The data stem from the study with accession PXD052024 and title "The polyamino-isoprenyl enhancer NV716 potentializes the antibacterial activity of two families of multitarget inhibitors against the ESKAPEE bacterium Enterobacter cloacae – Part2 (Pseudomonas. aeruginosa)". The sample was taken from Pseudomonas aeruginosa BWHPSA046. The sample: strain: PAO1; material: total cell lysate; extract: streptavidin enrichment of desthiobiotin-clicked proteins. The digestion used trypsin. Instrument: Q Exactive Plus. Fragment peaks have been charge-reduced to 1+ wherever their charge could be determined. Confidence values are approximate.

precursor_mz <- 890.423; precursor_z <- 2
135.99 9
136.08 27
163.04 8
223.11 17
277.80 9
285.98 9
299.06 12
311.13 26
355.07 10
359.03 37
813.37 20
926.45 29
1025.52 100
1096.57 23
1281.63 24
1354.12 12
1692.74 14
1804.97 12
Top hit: LRDDSPELVAGQTSYE
ID confidence: good
Other contenders: none in contention
PTMs: none; Elemental formula: C75H118N20O30; Calculated monoisotopic mass: 1778.8323 Da; Explained intensity: 63%; Bond coverage: 6 of 15
Annotated peaks: imm(Y) 136.08; y2 311.13; b7 813.37; b8 926.45; b9 1025.52; b10 1096.57; b12 1281.63